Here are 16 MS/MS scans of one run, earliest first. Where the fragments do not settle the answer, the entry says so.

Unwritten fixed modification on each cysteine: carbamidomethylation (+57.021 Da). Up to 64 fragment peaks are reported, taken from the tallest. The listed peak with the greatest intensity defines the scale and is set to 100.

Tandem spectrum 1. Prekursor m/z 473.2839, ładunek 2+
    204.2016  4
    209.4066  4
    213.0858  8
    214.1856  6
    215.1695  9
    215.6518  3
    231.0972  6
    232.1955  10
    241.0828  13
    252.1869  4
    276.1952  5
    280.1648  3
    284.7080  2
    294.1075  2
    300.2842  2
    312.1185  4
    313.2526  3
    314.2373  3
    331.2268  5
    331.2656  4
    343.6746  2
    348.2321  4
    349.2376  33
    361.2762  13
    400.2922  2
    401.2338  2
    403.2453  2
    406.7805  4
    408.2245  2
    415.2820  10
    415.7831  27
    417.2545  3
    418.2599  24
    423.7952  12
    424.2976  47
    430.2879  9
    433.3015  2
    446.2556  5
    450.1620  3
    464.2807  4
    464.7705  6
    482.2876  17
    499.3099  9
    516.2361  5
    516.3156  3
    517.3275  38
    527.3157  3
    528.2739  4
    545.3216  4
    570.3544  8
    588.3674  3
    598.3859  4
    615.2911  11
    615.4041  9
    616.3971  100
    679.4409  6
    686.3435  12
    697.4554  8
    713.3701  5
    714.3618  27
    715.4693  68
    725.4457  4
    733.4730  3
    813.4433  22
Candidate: K[Label:2H(4)]VVVS[Phospho]PTK[Label:2H(4)] [99%]
Identified fragments: 204.20 [a2], 214.19 [b2-H2O], 215.17 [b2-NH3], 232.20 [b2], 252.19 [y2], 313.25 [b3-H2O], 314.24 [b3-NH3], 331.23 [y3-H2O], 331.27 [b3], 349.24 [y3], 418.26 [y4-H3PO4], 424.30 [precursor-H3PO4++], 464.28 [precursor-H2O++], 464.77 [precursor-NH3++], 516.24 [y4], 517.33 [y5-H3PO4], 616.40 [y6-H3PO4], 697.46 [b7-H3PO4], 714.36 [y6], 715.47 [y7-H3PO4], 813.44 [y7]

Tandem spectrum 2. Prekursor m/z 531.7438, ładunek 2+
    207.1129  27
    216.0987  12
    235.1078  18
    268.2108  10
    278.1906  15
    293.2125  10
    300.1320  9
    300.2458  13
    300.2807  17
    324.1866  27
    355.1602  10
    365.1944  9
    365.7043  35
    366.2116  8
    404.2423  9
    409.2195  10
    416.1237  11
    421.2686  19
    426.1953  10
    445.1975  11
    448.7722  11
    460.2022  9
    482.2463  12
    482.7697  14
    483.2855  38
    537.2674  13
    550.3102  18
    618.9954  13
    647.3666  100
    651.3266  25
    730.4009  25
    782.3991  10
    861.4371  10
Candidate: FST[Phospho]PEQAAK[Label:2H(4)] [99%]
Identified fragments: 207.11 [a2], 235.11 [b2], 293.21 [y3], 324.19 [y6++], 355.16 [int PEQ], 365.70 [y7-H3PO4++], 404.24 [y4-NH3], 409.22 [y8-H3PO4++], 416.12 [b3], 421.27 [y4], 426.20 [int PEQA], 550.31 [y5], 647.37 [y6], 730.40 [y7-H3PO4]

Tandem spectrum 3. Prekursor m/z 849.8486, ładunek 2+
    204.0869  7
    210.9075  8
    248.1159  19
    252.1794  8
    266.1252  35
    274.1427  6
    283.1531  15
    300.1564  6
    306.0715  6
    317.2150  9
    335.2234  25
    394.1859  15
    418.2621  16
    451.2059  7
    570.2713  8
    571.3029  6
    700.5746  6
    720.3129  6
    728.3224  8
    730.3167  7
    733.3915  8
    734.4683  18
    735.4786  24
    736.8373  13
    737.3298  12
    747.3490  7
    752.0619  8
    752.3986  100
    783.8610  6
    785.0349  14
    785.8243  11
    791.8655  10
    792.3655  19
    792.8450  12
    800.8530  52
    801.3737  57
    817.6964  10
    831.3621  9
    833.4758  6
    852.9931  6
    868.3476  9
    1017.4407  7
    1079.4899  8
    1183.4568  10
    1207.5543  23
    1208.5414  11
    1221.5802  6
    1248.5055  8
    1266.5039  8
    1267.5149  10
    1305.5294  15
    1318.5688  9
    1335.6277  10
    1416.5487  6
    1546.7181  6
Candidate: GAHQGACADWET[Phospho]PSK[Label:2H(4)] [95%]
Identified fragments: 248.12 [b3-H2O], 266.13 [b3], 317.22 [y3-H2O], 335.22 [y3], 394.19 [b4], 418.26 [y4-H3PO4], 451.21 [b5], 733.39 [y6-H3PO4], 736.84 [y13-H3PO4++], 785.82 [y13++], 800.85 [precursor-H3PO4++], 831.36 [y6], 868.35 [b9], 1017.44 [y8], 1079.49 [y9-H3PO4], 1183.46 [b11], 1207.55 [y11-H3PO4], 1248.51 [y10], 1266.50 [b12-H3PO4], 1267.51 [b12-H3PO4 iso1], 1305.53 [y11], 1335.63 [y12-H3PO4], 1416.55 [y12-NH3]

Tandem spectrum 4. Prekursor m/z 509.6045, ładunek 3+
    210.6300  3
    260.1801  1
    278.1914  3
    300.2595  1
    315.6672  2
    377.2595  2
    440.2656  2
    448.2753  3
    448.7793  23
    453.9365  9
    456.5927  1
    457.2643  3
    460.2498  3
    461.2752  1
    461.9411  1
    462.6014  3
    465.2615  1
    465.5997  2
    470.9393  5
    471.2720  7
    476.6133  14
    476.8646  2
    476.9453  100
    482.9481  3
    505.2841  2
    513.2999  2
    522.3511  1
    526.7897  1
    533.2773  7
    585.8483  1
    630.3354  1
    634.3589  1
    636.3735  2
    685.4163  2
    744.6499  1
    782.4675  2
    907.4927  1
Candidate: S[Phospho]ATR[Label:13C(6)]EPPYR[Label:13C(6)]VPR[Label:13C(6)] [60%]; SAT[Phospho]R[Label:13C(6)]EPPYR[Label:13C(6)]VPR[Label:13C(6)] [30%]
The peaks do not settle the modification site.
Identified fragments for the first candidate: 260.18 [y2-H2O], 278.19 [y2], 315.67 [b6-H3PO4++], 377.26 [y3], 440.27 [y7-NH3++], 448.78 [y7++], 453.94 [y11+++], 476.95 [precursor-H3PO4+++], 513.30 [y8++], 522.35 [y4-NH3], 526.79 [b9-H3PO4++], 533.28 [b5-H3PO4], 585.85 [y9-NH3++], 630.34 [b6-H3PO4], 636.37 [y10-NH3++], 685.42 [y5-NH3], 782.47 [y6-NH3]

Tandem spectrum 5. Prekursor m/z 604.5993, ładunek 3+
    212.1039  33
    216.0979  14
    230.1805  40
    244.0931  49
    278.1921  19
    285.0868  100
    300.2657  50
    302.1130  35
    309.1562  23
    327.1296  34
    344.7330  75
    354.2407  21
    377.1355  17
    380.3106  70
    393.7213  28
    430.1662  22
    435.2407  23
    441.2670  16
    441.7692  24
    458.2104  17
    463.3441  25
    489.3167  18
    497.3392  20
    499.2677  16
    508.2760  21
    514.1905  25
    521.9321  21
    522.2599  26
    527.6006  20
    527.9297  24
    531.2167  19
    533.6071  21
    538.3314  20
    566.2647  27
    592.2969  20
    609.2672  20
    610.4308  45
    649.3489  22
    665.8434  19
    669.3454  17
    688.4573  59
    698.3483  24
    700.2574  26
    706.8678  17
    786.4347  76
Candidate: WDQTADQT[Phospho]PGAT[Phospho]PK[Label:2H(4)]K[Label:2H(4)] [90%]
Identified fragments: 302.11 [b2], 344.73 [y7-H3PO4++], 380.31 [y3], 393.72 [y7++], 435.24 [y8-H3PO4++], 463.34 [y4-H3PO4], 499.27 [y9-H3PO4++], 514.19 [b4-NH3], 531.22 [b4], 592.30 [y11-H3PO4++], 688.46 [y7-H3PO4], 700.26 [b6-NH3], 786.43 [y7]

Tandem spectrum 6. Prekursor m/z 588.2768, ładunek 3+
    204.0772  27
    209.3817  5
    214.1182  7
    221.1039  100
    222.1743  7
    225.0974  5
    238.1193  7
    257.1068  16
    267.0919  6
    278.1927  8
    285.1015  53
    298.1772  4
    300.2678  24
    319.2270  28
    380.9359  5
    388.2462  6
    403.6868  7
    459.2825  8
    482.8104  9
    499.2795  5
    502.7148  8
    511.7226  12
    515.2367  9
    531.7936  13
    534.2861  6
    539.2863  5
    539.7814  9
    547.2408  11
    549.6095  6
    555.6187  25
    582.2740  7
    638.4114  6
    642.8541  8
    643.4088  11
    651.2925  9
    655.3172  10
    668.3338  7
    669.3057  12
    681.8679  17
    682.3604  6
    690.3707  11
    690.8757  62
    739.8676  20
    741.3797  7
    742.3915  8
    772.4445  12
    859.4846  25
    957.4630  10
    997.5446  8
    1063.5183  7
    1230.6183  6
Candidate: M[Oxidation]HPSLSHSEALAS[Phospho]PAK[Label:2H(4)] [99%]
Identified fragments: 221.10 [b2-CH4SO], 222.17 [y2], 225.10 [int SH], 257.11 [a2], 267.09 [b2-H2O], 285.10 [b2], 298.18 [int PSL], 319.23 [y3], 388.25 [y4-H3PO4], 403.69 [b7++], 459.28 [y5-H3PO4], 502.71 [b9-H2O++], 511.72 [b9++], 547.24 [b10++], 555.62 [precursor-H3PO4+++], 582.27 [b5], 643.41 [y7-H3PO4], 651.29 [b6-H2O], 669.31 [b6], 690.88 [y14-H3PO4++], 739.87 [y14++], 741.38 [y7], 772.44 [y8-H3PO4], 859.48 [y9-H3PO4], 957.46 [y9]

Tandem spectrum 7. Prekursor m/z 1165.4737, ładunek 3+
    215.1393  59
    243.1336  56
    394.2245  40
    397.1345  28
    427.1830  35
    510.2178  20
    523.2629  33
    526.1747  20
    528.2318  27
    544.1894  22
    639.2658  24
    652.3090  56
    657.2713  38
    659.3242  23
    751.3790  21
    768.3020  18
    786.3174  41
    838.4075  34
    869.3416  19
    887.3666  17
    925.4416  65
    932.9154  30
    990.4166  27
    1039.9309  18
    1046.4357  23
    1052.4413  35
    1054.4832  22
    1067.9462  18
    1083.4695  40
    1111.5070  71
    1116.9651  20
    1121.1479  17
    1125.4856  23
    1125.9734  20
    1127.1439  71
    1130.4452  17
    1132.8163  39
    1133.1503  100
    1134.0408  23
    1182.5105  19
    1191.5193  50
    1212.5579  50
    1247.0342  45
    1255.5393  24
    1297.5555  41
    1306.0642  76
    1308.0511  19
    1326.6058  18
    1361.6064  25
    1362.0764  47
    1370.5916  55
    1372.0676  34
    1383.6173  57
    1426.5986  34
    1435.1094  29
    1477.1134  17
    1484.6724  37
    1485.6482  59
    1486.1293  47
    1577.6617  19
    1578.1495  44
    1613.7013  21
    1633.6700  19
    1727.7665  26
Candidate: IES[Phospho]DTEETQDTSVDHNETGNTGESSVEENEK[Label:2H(4)] [90%]; IESDT[Phospho]EETQDTSVDHNETGNTGESSVEENEK[Label:2H(4)] [10%]
The peaks do not settle the modification site.
Identified fragments for the first candidate: 215.14 [a2], 243.13 [b2], 394.22 [y3], 427.18 [b4-H3PO4], 523.26 [y4], 528.23 [b5-H3PO4], 652.31 [y5], 657.27 [b6-H3PO4], 751.38 [y6], 786.32 [b7-H3PO4], 838.41 [y7], 887.37 [b8-H3PO4], 925.44 [y8], 932.92 [y17++], 990.42 [y18++], 1054.48 [y9], 1083.47 [y20++], 1111.51 [y10], 1125.49 [y21-NH3++], 1130.45 [b10-H3PO4], 1132.82 [precursor-H3PO4+++], 1133.15 [precursor-H3PO4+++ iso1], 1182.51 [y22-H2O++], 1191.52 [y22++], 1212.56 [y11], 1247.03 [y23-NH3++], 1255.54 [y23++], 1297.56 [y24-NH3++], 1306.06 [y24++], 1326.61 [y12], 1362.08 [y25-NH3++], 1370.59 [y25++], 1383.62 [y13], 1426.60 [y26-NH3++], 1435.11 [y26++], 1477.11 [y27-NH3++], 1484.67 [y14], 1485.65 [y27++], 1577.66 [y29-H3PO4++], 1613.70 [y15], 1727.77 [y16]

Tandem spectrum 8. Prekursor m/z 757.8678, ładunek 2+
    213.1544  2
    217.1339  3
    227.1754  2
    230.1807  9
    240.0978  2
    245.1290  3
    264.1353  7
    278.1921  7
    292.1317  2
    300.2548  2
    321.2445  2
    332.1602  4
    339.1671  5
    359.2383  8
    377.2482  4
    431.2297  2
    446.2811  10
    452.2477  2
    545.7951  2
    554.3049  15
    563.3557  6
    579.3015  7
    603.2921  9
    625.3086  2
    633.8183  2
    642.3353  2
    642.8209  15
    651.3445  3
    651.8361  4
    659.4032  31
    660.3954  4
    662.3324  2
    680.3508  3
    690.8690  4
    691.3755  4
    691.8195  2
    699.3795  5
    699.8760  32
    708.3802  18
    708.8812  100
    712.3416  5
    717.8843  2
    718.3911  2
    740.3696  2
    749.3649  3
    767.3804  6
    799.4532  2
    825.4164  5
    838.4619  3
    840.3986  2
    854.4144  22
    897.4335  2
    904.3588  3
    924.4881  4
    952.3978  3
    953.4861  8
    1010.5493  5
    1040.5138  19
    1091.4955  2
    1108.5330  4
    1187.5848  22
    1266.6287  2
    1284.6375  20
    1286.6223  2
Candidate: K[Label:2H(4)]PFSVSSTPTMS[Phospho]R[Label:13C(6)] [55%]; K[Label:2H(4)]PFSVSSTPT[Phospho]MSR[Label:13C(6)] [40%]
The peaks do not settle the modification site.
Identified fragments for the first candidate: 213.15 [b2-NH3], 217.13 [int PF-CO], 230.18 [b2], 245.13 [int PF], 332.16 [int PFS], 359.24 [b3-H2O], 377.25 [b3], 431.23 [int PFSV], 446.28 [b4-H2O], 563.36 [b5], 579.30 [y5-H3PO4], 642.82 [y12-H3PO4++], 680.35 [y6-H3PO4], 691.82 [y12++], 708.88 [precursor-H3PO4++], 749.36 [precursor-NH3++], 767.38 [y7-H3PO4], 838.46 [b8], 854.41 [y8-H3PO4], 952.40 [y8], 953.49 [y9-H3PO4], 1040.51 [y10-H3PO4], 1187.58 [y11-H3PO4], 1284.64 [y12-H3PO4]

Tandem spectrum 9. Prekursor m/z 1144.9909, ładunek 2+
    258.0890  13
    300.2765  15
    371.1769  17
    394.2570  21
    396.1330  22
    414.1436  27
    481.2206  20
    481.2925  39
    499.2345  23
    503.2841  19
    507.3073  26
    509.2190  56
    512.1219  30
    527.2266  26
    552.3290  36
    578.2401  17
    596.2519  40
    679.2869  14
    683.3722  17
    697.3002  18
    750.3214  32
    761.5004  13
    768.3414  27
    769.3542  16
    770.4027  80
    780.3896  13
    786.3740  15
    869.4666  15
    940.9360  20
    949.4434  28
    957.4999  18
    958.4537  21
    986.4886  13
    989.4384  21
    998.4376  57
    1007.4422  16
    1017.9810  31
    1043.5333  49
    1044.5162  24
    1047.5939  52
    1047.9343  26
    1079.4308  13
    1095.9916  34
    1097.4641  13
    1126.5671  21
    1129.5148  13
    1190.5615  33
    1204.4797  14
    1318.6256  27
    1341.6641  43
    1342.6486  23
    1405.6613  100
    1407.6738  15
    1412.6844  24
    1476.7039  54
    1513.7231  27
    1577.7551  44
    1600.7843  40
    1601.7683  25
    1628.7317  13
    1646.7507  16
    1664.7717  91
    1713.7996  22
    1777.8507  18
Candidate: SS[Phospho]PCLSTASQM[Oxidation]SSVSMASGSVK[Label:2H(4)] [90%]; S[Phospho]SPCLSTASQM[Oxidation]SSVSMASGSVK[Label:2H(4)] [10%]
The peaks do not settle the modification site.
Identified fragments for the first candidate: 258.09 [int PC], 371.18 [int PCL], 394.26 [y4], 414.14 [b4-H3PO4], 481.29 [y5], 512.12 [b4], 527.23 [b5-H3PO4], 552.33 [y6], 683.37 [y7], 770.40 [y8], 869.47 [y9], 1017.98 [y20++], 1043.53 [y11], 1095.99 [precursor-H3PO4++], 1126.57 [y12-CH4SO], 1190.56 [y12], 1318.63 [y13], 1341.66 [y14-CH4SO], 1405.66 [y14], 1476.70 [y15], 1577.76 [y16], 1600.78 [y17-CH4SO], 1646.75 [y17-H2O], 1664.77 [y17], 1777.85 [y18]

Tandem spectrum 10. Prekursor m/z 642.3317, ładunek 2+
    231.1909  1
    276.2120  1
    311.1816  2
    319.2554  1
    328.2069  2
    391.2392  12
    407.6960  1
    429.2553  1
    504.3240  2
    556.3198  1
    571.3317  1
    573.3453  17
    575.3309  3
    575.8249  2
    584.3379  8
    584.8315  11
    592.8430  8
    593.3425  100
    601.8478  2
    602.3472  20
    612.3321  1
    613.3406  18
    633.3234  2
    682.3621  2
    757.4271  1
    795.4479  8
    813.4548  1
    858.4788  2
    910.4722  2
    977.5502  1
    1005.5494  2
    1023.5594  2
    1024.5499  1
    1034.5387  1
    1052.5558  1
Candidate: R[Label:13C(6)]IDIS[Phospho]PSTFR[Label:13C(6)] [99%]
Identified fragments: 276.21 [b2], 311.18 [y2-NH3], 328.21 [y2], 391.24 [b3], 429.26 [y3], 504.32 [b4], 573.35 [b5-H3PO4], 593.34 [precursor-H3PO4++], 613.34 [y5], 633.32 [precursor-H2O++], 682.36 [y6-H3PO4], 757.43 [b7-H3PO4], 795.45 [y7-H3PO4], 858.48 [b8-H3PO4], 910.47 [y8-H3PO4], 1005.55 [b9-H3PO4], 1023.56 [y9-H3PO4]

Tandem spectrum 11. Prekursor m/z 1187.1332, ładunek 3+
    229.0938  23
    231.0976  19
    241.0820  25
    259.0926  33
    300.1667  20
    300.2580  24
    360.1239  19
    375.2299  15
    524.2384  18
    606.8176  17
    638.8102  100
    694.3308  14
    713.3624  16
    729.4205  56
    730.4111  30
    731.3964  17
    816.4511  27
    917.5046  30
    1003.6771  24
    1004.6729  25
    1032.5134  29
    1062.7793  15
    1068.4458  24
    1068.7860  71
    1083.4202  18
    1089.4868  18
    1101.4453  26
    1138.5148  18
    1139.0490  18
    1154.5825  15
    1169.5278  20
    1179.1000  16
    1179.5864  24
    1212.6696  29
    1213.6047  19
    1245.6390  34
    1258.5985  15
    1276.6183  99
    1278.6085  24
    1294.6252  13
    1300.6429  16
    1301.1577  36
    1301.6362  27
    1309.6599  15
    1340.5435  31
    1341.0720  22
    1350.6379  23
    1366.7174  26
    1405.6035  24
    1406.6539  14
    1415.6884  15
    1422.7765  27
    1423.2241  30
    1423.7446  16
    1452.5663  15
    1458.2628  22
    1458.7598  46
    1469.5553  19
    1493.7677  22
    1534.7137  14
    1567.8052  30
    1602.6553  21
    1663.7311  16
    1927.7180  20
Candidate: EEPVS[Phospho]EEGEEDEEQEAEEEPM[Oxidation]DTSPSGLHSK[Label:2H(4)] [90%]
Identified fragments: 231.10 [a2], 241.08 [b2-H2O], 259.09 [b2], 360.12 [int PM[Oxidation]D], 375.23 [y3], 524.24 [b5-H3PO4], 638.81 [y12++], 694.33 [y13-H2O++], 729.42 [y7], 816.45 [y8], 917.50 [y9], 1032.51 [y10], 1258.60 [y12-H2O], 1276.62 [y12], 1340.54 [y24++], 1534.71 [y14], 1602.66 [y28++], 1663.73 [y15], 1927.72 [b17-H3PO4]

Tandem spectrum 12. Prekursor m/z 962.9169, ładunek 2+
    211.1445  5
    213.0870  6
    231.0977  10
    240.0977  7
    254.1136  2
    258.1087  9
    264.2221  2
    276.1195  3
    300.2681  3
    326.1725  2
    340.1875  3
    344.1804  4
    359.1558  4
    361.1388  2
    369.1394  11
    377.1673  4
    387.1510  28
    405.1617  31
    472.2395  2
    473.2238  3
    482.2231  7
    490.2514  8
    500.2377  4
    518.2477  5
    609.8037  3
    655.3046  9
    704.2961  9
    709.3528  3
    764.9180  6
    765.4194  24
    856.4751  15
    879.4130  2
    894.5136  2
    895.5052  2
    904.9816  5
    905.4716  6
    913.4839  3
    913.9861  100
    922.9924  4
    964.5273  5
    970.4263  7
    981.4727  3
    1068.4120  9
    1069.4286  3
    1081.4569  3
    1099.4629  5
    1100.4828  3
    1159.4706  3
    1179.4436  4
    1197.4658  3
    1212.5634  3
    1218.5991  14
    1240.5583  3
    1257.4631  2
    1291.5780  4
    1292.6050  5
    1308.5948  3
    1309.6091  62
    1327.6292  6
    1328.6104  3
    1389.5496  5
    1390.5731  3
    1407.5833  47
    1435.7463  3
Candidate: SSTEIPLETCCSS[Phospho]ELK[Label:2H(4)] [50%]; SSTEIPLETCCS[Phospho]SELK[Label:2H(4)] [45%]
The peaks do not settle the modification site.
Identified fragments for the first candidate: 211.14 [int IP], 213.09 [int TE-H2O], 231.10 [int TE], 258.11 [b3-H2O], 264.22 [y2], 276.12 [b3], 326.17 [int TEI-H2O], 340.19 [int EIP], 344.18 [int TEI], 377.17 [a4], 387.15 [b4-H2O], 405.16 [b4], 490.25 [a5], 500.24 [b5-H2O], 518.25 [b5], 655.30 [y11-H3PO4++], 704.30 [y11++], 709.35 [y6-H3PO4], 970.43 [y8-H3PO4], 1068.41 [y8], 1099.46 [y9-H3PO4], 1179.44 [y9-H2O], 1212.56 [y10-H3PO4], 1309.61 [y11-H3PO4], 1407.58 [y11]

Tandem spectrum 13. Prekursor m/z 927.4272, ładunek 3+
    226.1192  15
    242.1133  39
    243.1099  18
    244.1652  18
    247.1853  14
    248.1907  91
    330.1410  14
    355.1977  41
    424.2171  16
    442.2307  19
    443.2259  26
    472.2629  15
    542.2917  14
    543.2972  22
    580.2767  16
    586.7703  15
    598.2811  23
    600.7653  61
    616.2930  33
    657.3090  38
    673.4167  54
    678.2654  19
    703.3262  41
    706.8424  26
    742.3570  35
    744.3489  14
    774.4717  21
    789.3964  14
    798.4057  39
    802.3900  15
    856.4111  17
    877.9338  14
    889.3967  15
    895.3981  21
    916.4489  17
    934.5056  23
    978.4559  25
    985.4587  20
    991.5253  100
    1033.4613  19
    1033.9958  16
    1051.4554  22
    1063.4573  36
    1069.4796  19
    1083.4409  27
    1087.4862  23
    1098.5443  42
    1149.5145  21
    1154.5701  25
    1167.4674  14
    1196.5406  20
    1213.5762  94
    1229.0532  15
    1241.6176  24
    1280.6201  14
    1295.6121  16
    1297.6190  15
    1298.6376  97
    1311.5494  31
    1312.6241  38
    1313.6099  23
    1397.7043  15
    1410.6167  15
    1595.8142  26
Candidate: TASISSS[Phospho]PSEGTPTVGSYGCTPQSLPK[Label:2H(4)] [35%]; TAS[Phospho]ISSSPSEGTPTVGSYGCTPQSLPK[Label:2H(4)] [25%]; T[Phospho]ASISSSPSEGTPTVGSYGCTPQSLPK[Label:2H(4)] [15%]
The peaks do not settle the modification site.
Identified fragments for the first candidate: 226.12 [int PQ], 242.11 [b3-H2O], 248.19 [y2], 355.20 [b4-H2O], 442.23 [b5-H2O], 616.29 [b7-H3PO4], 673.42 [y6], 774.47 [y7], 789.40 [y15-H2O++], 798.41 [y15++], 934.51 [y8], 985.46 [y19++], 991.53 [y9], 1034.00 [y20++], 1087.49 [b12-H3PO4], 1154.57 [y10], 1167.47 [b12-H2O], 1241.62 [y11], 1280.62 [y12-H2O], 1295.61 [y25-H2O++], 1298.64 [y12], 1397.70 [y13], 1595.81 [y15]

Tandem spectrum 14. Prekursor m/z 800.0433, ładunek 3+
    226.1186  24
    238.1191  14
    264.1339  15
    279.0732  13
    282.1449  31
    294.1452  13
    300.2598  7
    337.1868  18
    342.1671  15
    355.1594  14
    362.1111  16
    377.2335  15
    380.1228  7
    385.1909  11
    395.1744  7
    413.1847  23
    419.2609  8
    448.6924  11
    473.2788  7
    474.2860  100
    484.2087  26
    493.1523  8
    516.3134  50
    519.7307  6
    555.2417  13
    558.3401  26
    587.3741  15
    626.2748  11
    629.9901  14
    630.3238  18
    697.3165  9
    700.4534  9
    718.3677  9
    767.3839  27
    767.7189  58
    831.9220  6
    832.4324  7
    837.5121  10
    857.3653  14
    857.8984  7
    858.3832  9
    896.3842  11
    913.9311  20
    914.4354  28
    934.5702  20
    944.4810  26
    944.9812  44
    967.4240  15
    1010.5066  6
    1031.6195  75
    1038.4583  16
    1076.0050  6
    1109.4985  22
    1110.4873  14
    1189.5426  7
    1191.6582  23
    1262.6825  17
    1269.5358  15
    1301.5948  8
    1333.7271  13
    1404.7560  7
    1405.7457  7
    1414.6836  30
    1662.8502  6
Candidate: T[Phospho]PTMPQEEAAACPPHILPPEK[Label:2H(4)] [98%]
Identified fragments: 226.12 [int PQ], 279.07 [b2], 282.14 [b3-H3PO4], 355.16 [int PQE], 362.11 [b3-H2O], 377.23 [y3], 380.12 [b3], 413.18 [b4-H3PO4], 419.26 [y7++], 474.29 [y4], 493.15 [b4-H2O], 516.31 [y9++], 555.24 [int PQEEA], 558.34 [int PPHIL], 587.37 [y5], 626.27 [int PQEEAA], 700.45 [y6], 767.38 [precursor-H3PO4+++], 767.72 [precursor-H3PO4+++ iso1], 831.92 [y15++], 837.51 [y7], 896.38 [b8-H3PO4], 913.93 [b17-H3PO4++], 914.44 [b17-H3PO4++ iso1], 934.57 [y8], 944.48 [y17++], 944.98 [y17++ iso1], 967.42 [b9-H3PO4], 1031.62 [y9], 1038.46 [b10-H3PO4], 1109.50 [b11-H3PO4], 1191.66 [y10], 1262.68 [y11], 1269.54 [b12-H3PO4], 1333.73 [y12], 1404.76 [y13], 1662.85 [y15]

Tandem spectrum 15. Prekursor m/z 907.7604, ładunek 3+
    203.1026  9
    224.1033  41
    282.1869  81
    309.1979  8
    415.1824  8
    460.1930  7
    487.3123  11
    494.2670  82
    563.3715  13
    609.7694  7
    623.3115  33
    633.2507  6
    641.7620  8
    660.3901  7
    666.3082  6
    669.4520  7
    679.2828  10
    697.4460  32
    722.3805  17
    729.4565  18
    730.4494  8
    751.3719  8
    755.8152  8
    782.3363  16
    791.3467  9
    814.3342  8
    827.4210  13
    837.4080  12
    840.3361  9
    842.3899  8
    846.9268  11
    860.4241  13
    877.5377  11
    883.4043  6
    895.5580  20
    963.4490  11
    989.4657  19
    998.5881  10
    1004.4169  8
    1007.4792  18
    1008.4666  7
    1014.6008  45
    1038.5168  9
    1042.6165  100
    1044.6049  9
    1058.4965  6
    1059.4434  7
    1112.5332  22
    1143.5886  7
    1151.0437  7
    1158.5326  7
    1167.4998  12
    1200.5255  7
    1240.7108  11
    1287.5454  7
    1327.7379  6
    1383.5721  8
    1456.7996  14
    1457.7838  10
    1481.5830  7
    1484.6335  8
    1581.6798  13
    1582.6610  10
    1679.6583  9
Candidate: LGPGR[Label:13C(6)]PLPTFPTSECTS[Phospho]DVEPDTR[Label:13C(6)] [85%]; LGPGR[Label:13C(6)]PLPTFPTSECT[Phospho]SDVEPDTR[Label:13C(6)] [15%]
The peaks do not settle the modification site.
Identified fragments for the first candidate: 282.19 [y2], 415.18 [int PTSE], 487.31 [b5], 494.27 [y4], 623.31 [y5], 633.25 [y10++], 669.45 [a7], 697.45 [b7], 722.38 [y6], 791.35 [y14-H3PO4++], 837.41 [y7], 840.34 [y14++], 877.54 [b9-H2O], 895.56 [b9], 1004.42 [y8], 1007.48 [y9-H3PO4], 1042.62 [b10], 1167.50 [y10-H3PO4], 1240.71 [b12], 1327.74 [b13], 1383.57 [y12-H3PO4], 1456.80 [b14], 1481.58 [y12], 1484.63 [y13-H3PO4], 1581.68 [y14-H3PO4], 1679.66 [y14]

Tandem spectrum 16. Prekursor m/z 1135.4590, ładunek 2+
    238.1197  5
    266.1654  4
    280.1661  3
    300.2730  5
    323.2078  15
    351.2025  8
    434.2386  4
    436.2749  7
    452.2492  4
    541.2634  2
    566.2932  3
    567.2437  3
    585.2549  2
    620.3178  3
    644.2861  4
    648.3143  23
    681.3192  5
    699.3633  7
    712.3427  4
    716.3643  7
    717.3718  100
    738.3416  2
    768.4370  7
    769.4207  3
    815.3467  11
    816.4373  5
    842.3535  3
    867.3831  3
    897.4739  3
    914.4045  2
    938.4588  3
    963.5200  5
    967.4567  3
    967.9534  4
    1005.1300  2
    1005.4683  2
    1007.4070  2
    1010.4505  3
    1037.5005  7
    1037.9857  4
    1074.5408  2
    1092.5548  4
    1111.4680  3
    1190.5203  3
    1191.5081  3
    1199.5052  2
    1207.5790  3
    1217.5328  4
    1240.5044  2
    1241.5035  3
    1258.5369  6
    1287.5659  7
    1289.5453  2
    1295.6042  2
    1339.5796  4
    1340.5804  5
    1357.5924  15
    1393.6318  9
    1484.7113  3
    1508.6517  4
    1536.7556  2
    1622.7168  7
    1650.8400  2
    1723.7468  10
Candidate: AS[Phospho]PITNDGEDEFVPS[Phospho]DGLDK[Label:2H(4)] [99%]
Identified fragments: 238.12 [b3-H3PO4], 266.17 [y2], 351.20 [b4-H3PO4], 436.27 [y4], 452.25 [b5-H3PO4], 541.26 [int PITND], 566.29 [b6-H3PO4], 620.32 [y6-H3PO4], 644.29 [y11-H2O++], 681.32 [b7-H3PO4], 717.37 [y7-H3PO4], 738.34 [b8-H3PO4], 815.35 [y7], 816.44 [y8-H3PO4], 867.38 [b9-H3PO4], 914.40 [y8], 963.52 [y9-H3PO4], 967.46 [y18-H3PO4++], 967.95 [y18-H3PO4++ iso1], 1092.55 [y10-H3PO4], 1111.47 [b11-H3PO4], 1190.52 [y10], 1207.58 [y11-H3PO4], 1258.54 [b12-H3PO4], 1287.57 [y11-H2O], 1357.59 [b13-H3PO4], 1393.63 [y13-H3PO4], 1508.65 [y14-H3PO4], 1622.72 [y15-H3PO4], 1723.75 [y16-H3PO4]

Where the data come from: The sample comes from Homo sapiens. The study asks why CD22BBz CAR T-cells respond poorly to antigen-low leukemia, using SILAC phosphoproteomics. CD22BBz CAR Jurkat cells were co-incubated for 15 minutes with NALM6 cells expressing wild-type or low CD22. Heavy and light CAR-Jurkat cells were mixed per replicate, with label-flip in two of four replicates. Sample details: strain: Jurkat (CD22BBz CAR clone) co-incubated with NALM6; material: cells; time: 15 min co-incubation; extract: phosphopeptides (TiO2 and Fe-NTA enrichment); fraction: high pH fraction 5. Proteins were digested with trypsin. Measured on Q Exactive HF-X (HCD).